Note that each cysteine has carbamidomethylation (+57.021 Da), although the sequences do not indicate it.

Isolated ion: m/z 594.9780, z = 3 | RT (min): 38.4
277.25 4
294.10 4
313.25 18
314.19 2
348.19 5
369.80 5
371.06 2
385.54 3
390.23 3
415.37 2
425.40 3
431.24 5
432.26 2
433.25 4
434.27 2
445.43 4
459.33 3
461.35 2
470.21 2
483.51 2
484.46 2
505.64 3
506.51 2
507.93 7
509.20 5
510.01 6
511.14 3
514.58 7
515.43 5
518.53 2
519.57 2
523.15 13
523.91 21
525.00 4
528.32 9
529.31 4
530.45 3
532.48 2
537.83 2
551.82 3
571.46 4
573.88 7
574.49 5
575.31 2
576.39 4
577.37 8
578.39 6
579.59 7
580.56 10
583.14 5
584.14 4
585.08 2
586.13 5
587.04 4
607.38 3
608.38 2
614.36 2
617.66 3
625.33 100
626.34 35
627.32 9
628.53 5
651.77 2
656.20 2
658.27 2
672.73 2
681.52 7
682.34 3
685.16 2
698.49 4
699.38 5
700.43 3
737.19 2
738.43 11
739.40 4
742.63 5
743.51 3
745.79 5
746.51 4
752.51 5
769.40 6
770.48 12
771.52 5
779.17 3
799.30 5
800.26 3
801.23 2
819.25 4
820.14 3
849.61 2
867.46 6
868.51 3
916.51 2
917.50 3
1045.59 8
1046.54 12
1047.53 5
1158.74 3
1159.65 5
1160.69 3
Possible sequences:
1. NGKDLGLAFEIPPHM(ox)K (99%)
PTMs: oxidation on M15; Formula: C80H127N21O23S; Theoretical neutral mass: 1781.9134 Da; Error: -0.7 ppm; Backbone bonds with an ion: 7 of 15; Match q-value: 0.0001; Protein match: ATP-dependent RNA helicase DDX1 (DDX1, Q92499); Measured neutral mass: 1781.912 Da; Order not fixed by the main ion series: N1-L7, M15-K16
Annotated peaks: 294.10 y2, 431.24 y3, 625.33 y5, 313.25 y5++, 738.43 y6, 867.46 y7, 698.49 b7, 769.40 b8, 916.51 b9, 1045.59 b10, 523.15 b10++, 1158.74 b11, 607.38 y5-H2O, 528.32 y4 or b5, 626.34 y5 isotope, 739.40 y6 isotope, 868.51 y7 isotope

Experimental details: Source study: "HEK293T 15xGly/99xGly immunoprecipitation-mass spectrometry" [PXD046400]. This sample is of Homo sapiens origin. Recorded for this sample: strain: HEK293T; material: cells; extract: anti-HA immunoprecipitate. Protein cleavage by trypsin. For these measurements the instrument was LTQ Orbitrap Elite and fragmentation was done by CID. Fragments were measured at unit resolution, so match them within 0.5 m/z.